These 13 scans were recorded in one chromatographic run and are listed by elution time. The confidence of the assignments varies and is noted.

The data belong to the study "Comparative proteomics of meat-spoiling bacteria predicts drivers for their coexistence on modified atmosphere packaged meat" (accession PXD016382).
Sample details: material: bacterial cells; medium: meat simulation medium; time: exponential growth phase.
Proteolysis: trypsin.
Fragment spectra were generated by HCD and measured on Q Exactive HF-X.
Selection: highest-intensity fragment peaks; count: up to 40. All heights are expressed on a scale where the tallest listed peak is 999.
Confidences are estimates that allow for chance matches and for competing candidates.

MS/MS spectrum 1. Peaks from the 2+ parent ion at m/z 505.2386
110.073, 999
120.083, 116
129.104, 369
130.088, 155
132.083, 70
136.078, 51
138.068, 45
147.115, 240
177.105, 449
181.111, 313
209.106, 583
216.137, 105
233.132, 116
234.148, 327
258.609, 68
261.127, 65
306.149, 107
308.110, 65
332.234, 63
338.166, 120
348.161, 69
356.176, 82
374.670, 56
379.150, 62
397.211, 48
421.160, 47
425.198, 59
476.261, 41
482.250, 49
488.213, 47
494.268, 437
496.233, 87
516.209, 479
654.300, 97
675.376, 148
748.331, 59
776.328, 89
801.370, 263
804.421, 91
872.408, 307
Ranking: {"HAFC[+57.0215]PYSK": "99%"}
Modified residues: carbamidomethylation on C4
Observed mass: 1008.463 Da
Peak identities:
  110.073 imm. H
  120.083 imm. F
  129.104 y(1)-H2O
  130.088 y(1)-NH3
  136.078 imm. Y
  147.115 y(1)
  181.111 a(2)
  209.106 b(2)
  216.137 y(2)-H2O
  233.132 int(PY-CO)
  234.148 y(2)
  258.609 b(4)++
  261.127 int(PY)
  308.110 int(FC[+57.0215])
  338.166 b(3)-H2O
  348.161 int(PYS)
  356.176 b(3)
  379.150 int(AFC[+57.0215])
  397.211 y(3)
  421.160 int(C[+57.0215]PY)
  476.261 y(4)-H2O
  488.213 a(4)
  494.268 y(4)
  496.233 p-H2O++
  516.209 b(4)
  654.300 y(5)
  748.331 a(6)
  776.328 b(6)
  801.370 y(6)
  872.408 y(7)

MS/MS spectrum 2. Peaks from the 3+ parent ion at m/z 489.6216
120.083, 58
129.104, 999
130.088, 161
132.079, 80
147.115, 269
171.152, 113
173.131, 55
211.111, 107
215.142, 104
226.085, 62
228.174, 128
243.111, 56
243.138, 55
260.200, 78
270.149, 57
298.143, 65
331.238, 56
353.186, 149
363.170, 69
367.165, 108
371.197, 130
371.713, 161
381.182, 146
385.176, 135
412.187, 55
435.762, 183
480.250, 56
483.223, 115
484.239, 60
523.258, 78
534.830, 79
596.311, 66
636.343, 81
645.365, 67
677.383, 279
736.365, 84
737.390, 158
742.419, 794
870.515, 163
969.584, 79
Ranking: {"LN[-17.0265]STVVKPANEAIK": "75%"}
Observed mass: 1465.843 Da
Peak identities:
  129.104 y(1)-H2O
  130.088 y(1)-NH3
  147.115 y(1)
  211.111 b(2)
  228.174 int(VK)
  260.200 y(2)
  270.149 a(3)
  298.143 b(3)
  331.238 y(3)
  371.713 y(7)++
  381.182 b(4)-H2O
  385.176 int(N[-17.0265]STV)
  412.187 int(PANE)
  435.762 y(8)++
  480.250 b(5)-H2O
  483.223 int(PANEA)
  534.830 y(10)++
  596.311 int(PANEAI)
  645.365 y(6)
  677.383 y(13)++
  742.419 y(7)
  870.515 y(8)
  969.584 y(9)

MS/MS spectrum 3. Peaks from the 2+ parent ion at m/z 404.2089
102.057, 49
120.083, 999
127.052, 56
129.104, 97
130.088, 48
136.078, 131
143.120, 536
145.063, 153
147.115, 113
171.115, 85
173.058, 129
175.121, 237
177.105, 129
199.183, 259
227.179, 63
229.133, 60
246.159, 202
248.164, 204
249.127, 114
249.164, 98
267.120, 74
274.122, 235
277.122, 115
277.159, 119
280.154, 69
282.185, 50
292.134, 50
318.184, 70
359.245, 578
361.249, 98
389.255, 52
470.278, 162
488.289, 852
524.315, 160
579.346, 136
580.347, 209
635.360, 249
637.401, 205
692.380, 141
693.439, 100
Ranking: {"N[+0.9840]GFELAR": "99%"}
Modified residues: deamidation on N1
Observed mass: 806.403 Da
Peak identities:
  102.057 imm. E
  120.083 imm. F
  145.063 a(2)
  173.058 b(2)
  175.121 y(1)
  229.133 y(2)-NH3
  246.159 y(2)
  249.127 int(FE-CO)
  277.122 int(FE)
  292.134 a(3)
  318.184 y(5)++
  359.245 y(3)
  470.278 y(4)-H2O
  488.289 y(4)
  635.360 y(5)
  692.380 y(6)

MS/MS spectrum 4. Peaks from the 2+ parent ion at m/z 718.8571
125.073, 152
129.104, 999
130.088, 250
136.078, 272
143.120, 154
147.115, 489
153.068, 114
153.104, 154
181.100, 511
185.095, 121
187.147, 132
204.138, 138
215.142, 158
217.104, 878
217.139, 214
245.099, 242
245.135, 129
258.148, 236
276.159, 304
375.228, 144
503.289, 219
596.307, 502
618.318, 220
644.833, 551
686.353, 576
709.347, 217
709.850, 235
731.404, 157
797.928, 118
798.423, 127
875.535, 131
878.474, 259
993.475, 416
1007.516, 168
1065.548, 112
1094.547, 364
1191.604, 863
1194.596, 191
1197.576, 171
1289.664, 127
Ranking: {"M[+15.9949]PPSEFIDQVEK via the M+1 peak": "99%"}
Modified residues: oxidation on M1
Observed mass: 1435.700 Da (M+1 peak)
Peak identities:
  129.104 y(1)-H2O
  130.088 y(1)-NH3
  147.115 y(1)
  181.100 b(2)-CH4SO
  185.095 int(PS)
  217.104 a(2)
  245.099 b(2)
  258.148 y(2)-H2O
  276.159 y(2)
  375.228 y(3)
  503.289 y(4)
  596.307 y(10)++
  618.318 y(5)
  644.833 y(11)++
  686.353 p-CH4SO++
  709.347 p-H2O++
  709.850 p-H2O++ iso1
  731.404 y(6)
  878.474 y(7)
  1007.516 y(8)
  1094.547 y(9)
  1191.604 y(10)

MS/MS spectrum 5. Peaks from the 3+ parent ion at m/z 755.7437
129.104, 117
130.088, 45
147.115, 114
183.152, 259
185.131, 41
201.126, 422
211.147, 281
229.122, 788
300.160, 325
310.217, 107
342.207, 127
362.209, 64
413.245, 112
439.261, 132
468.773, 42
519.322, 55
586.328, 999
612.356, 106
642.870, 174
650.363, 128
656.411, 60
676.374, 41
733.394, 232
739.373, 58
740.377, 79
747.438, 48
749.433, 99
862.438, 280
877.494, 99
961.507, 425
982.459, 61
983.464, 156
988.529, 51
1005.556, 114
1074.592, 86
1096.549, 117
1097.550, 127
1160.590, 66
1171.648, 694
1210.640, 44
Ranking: {"VKEVTVSSTNDVQQVMTSLAK via the M+1 peak": "90%"}
Modified residues: none
Observed mass: 2264.209 Da (M+1 peak)
Peak identities:
  129.104 y(1)-H2O
  130.088 y(1)-NH3
  147.115 y(1)
  201.126 y(2)-NH3
  211.147 b(2)-NH3
  439.261 b(4)-NH3
  519.322 y(5)
  650.363 y(6)
  656.411 b(6)
  749.433 y(7)
  877.494 y(8)
  988.529 y(9)-NH3
  1005.556 y(9)
  1160.590 b(11)

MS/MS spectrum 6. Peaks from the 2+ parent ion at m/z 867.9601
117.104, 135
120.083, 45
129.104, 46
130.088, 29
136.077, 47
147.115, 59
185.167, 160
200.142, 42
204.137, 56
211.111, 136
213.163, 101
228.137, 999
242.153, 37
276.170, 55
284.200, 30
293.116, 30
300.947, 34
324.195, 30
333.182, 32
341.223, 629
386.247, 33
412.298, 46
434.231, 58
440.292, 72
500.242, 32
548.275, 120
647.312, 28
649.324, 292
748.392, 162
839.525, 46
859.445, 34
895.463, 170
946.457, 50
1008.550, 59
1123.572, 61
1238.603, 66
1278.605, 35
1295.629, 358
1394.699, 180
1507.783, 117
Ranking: {"VQLVGDDLFVTNTE[+57.0215]K": "75%"}
Observed mass: 1733.906 Da
Peak identities:
  120.083 imm. F
  129.104 y(1)-H2O
  130.088 y(1)-NH3
  147.115 y(1)
  185.167 int(LV-CO)
  200.142 a(2)
  211.111 b(2)-NH3
  213.163 int(LV)
  228.137 b(2)
  242.153 int(QL)
  324.195 b(3)-NH3
  333.182 y(2)
  341.223 b(3)
  412.298 a(4)
  434.231 y(3)
  440.292 b(4)
  548.275 y(4)
  649.324 y(5)
  748.392 y(6)
  859.445 p-NH3++
  895.463 y(7)
  1008.550 y(8)
  1123.572 y(9)
  1238.603 y(10)
  1278.605 y(11)-NH3
  1295.629 y(11)
  1394.699 y(12)
  1507.783 y(13)

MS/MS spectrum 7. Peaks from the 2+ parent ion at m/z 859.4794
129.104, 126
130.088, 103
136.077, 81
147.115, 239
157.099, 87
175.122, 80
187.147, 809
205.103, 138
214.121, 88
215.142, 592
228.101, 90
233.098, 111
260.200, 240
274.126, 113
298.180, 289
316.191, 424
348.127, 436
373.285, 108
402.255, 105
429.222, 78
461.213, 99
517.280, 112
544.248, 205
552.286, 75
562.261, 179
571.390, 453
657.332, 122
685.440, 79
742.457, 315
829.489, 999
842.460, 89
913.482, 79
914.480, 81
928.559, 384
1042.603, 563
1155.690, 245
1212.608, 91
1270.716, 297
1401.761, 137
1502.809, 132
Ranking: {"TLTMDLNVSGNPTLLK via the M+1 peak": "99%"}
Modified residues: none
Observed mass: 1716.944 Da (M+1 peak)
Peak identities:
  129.104 y(1)-H2O
  130.088 y(1)-NH3
  147.115 y(1)
  187.147 a(2)
  205.103 int(TM-CO)
  214.121 int(NV)
  215.142 b(2)
  233.098 int(TM)
  260.200 y(2)
  298.180 b(3)-H2O
  316.191 b(3)
  348.127 int(TMD)
  373.285 y(3)
  429.222 b(4)-H2O
  461.213 int(LTMD)
  544.248 b(5)-H2O
  562.261 b(5)
  571.390 y(5)
  657.332 b(6)-H2O
  685.440 y(6)
  742.457 y(7)
  829.489 y(8)
  928.559 y(9)
  1042.603 y(10)
  1155.690 y(11)
  1270.716 y(12)
  1401.761 y(13)
  1502.809 y(14)

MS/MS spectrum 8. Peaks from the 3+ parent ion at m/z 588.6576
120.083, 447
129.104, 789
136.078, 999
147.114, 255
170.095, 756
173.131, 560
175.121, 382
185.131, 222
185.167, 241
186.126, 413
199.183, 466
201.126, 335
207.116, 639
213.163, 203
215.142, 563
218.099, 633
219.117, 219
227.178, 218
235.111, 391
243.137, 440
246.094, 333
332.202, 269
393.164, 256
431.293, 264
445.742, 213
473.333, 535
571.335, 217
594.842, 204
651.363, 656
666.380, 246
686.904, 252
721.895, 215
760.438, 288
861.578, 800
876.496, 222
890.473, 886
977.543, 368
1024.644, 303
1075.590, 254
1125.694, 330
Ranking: {"YAIDPTKLETELGWK": "35%"}
Observed mass: 1762.951 Da
Peak identities:
  136.078 imm. Y
  147.114 y(1)
  207.116 a(2)
  235.111 b(2)
  651.363 y(11)++

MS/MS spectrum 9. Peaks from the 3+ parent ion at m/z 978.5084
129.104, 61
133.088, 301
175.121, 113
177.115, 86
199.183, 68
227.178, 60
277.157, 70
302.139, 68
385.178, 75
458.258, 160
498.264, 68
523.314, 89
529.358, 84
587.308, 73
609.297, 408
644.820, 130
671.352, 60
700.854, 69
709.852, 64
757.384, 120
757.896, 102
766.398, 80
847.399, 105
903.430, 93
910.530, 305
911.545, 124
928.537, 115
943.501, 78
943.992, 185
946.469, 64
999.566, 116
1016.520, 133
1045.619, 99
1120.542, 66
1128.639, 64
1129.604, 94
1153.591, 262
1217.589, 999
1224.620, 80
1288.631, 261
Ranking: {"ISKEEMNAILTEATLAPSSVNM[+15.9949]QPWR via the M+1 peak": "90%"}
Modified residues: oxidation on M22
Observed mass: 2932.503 Da (M+1 peak)
Peak identities:
  175.121 y(1)
  199.183 int(IL-CO)
  227.178 int(IL)
  302.139 int(TEA)
  587.308 b(5)
  609.297 y(10)++
  644.820 y(11)++
  671.352 b(12)-H2O++
  757.384 b(14)-H2O++
  766.398 b(14)++
  847.399 y(6)
  903.430 b(8)
  946.469 y(7)
  1016.520 b(9)
  1120.542 y(9)
  1129.604 b(10)
  1153.591 y(10)-CH4SO
  1217.589 y(10)
  1224.620 y(11)-CH4SO
  1288.631 y(11)

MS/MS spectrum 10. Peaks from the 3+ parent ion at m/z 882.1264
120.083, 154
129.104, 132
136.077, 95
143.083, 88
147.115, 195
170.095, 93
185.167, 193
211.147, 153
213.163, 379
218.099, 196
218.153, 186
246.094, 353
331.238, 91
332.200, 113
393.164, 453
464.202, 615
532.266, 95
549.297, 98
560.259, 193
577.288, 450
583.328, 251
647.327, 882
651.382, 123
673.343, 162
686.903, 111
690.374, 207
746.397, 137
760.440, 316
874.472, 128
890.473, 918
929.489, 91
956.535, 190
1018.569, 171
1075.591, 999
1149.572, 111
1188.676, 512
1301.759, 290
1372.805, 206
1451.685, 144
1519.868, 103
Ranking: {"AAIDGDYGAALHAFTVNPLVPGGAM[+15.9949]AK via the M+1 peak": "35%", "AAIDGDYGAALHAFTVNPLVP[+15.9949]GGAMAK via the M+1 peak": "25%"}
Observed mass: 2643.357 Da (M+1 peak)
Peak identities (first sequence):
  120.083 imm. F
  129.104 y(1)-H2O
  136.077 imm. Y
  143.083 b(2)
  147.115 y(1)
  218.153 y(2)
  583.328 y(7)-CH4SO
  647.327 y(7)
  746.397 y(8)
  956.535 y(10)

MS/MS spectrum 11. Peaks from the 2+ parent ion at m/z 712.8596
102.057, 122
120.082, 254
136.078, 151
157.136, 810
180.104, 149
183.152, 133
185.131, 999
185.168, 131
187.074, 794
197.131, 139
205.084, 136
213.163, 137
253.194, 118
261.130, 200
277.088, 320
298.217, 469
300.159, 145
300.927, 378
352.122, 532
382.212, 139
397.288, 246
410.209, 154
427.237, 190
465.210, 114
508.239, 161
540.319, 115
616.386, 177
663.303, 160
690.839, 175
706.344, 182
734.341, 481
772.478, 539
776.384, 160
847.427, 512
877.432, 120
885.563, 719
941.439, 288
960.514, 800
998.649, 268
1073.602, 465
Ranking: {"ALLADPELLLM[+15.9949]EG and an aluminium ion in place of three protons (+23.958 Da), position not fixed by the fragments": "90%"}
Observed mass: 1423.705 Da
Peak identities:
  102.057 imm. E
  157.136 a(2)
  185.131 b(2)
  187.074 y(2)-H2O
  205.084 y(2)
  261.130 int(LM[+15.9949])
  277.088 int(M[+15.9949]E)
  298.217 b(3)
  352.122 y(3)
  465.210 y(4)
  508.239 b(5)
  706.344 a(7)
  734.341 b(7)
  847.427 b(8)
  960.514 b(9)
  1073.602 b(10)

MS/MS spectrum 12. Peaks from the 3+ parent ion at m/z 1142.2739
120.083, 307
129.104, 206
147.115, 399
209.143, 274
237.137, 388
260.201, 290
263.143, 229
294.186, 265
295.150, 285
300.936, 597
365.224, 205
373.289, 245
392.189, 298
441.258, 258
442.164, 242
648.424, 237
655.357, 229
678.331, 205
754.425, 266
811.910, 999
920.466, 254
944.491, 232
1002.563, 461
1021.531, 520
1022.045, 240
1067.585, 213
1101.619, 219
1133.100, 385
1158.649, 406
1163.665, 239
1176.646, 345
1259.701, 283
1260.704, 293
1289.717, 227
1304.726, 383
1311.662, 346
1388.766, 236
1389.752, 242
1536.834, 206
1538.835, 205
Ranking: {"FFLNSQPHEILTTMNLFETGVDEQSGIILK via the M+3 peak": "45%", "FFLN[+0.9840]SQPHEILTTMNLFETGVDEQSGIILK via the M+2 peak": "5%", "FFLNSQPHEILTTMN[+0.9840]LFETGVDEQSGIILK via the M+2 peak": "5%"}
Observed mass: 3423.800 Da (M+3 peak)
Peak identities (first sequence):
  120.083 imm. F
  129.104 y(1)-H2O
  147.115 y(1)
  260.201 y(2)
  295.150 b(2)
  373.289 y(3)
  1002.563 y(9)
  1101.619 y(10)
  1158.649 y(11)
  1259.701 y(12)
  1260.704 y(12) iso1
  1388.766 y(13)

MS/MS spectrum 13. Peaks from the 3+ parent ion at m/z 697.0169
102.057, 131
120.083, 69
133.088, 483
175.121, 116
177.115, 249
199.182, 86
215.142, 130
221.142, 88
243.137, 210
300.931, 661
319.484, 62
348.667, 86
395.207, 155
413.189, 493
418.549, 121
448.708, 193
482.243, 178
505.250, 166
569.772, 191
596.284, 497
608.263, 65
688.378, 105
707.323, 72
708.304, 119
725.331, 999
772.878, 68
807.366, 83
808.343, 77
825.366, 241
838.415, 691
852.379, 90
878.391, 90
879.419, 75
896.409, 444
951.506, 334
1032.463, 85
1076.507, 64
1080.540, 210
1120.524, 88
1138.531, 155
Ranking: {"ETVTLQEAIEILENSGYR + an aluminium ion in place of three protons (+23.958 Da) (site open)": "90%"}
From protein: Cyclic di-AMP binding protein CbpA (cbpA, A0A2R7ZVN0)
Position in protein: 18-35
Observed mass: 2088.029 Da
Peak identities:
  102.057 imm. E
  175.121 y(1)
  215.142 int(TL)
  243.137 int(IE)
  395.207 y(3)
  482.243 y(4)
  596.284 y(5)
  707.323 y(6)-H2O
  708.304 y(6)-NH3
  725.331 y(6)
  807.366 b(7)-H2O
  808.343 b(7)-NH3
  825.366 b(7)
  838.415 y(7)
  878.391 b(8)-H2O
  896.409 b(8)
  951.506 y(8)
  1080.540 y(9)
  1120.524 b(10)-H2O
  1138.531 b(10)